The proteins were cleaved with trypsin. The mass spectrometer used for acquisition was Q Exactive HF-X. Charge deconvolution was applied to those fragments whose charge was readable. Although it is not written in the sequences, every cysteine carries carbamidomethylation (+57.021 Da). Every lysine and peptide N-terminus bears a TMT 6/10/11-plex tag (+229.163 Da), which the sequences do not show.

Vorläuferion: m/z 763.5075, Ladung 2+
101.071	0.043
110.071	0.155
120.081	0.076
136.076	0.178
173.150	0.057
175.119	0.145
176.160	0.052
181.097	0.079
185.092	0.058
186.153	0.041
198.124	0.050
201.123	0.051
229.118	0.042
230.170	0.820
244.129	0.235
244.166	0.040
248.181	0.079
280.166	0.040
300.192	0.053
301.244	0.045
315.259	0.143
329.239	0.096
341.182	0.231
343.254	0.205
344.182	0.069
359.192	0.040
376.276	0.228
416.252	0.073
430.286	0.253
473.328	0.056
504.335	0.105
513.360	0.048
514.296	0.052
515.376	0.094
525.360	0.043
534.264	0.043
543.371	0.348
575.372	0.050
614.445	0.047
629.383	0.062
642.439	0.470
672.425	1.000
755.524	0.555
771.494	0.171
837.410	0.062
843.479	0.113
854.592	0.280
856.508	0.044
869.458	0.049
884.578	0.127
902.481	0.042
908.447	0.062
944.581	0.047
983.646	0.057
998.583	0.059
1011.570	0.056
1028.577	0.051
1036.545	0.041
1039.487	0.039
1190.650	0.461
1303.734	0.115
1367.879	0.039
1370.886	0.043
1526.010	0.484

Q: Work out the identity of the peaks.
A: 376.276 (y1 +K) | 504.335 (y2 +Q) | 575.372 (y3 +A) | 672.425 (y4 +P) | 771.494 (y5 +V) | 884.578 (y6 +L) | 983.646 (y7 +V) | 343.254 (b1 +L) | 430.286 (b2 +S) | 543.371 (b3 +L) | 642.439 (b4 +V) | 755.524 (b5 +L) | 854.592 (b6 +V) | 525.360 (b3-H2O) | 315.259 (a1) | 515.376 (a3) | 614.445 (a4) | 1526.010 (prec) | 201.123 (SL internal) | 300.192 (SLV internal) | 101.071 (Imm-Q) | 230.170 (cleaved tag)

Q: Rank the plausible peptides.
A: LSLVLVPAQK (confident, 99%)

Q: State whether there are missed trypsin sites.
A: Missed sites: 0.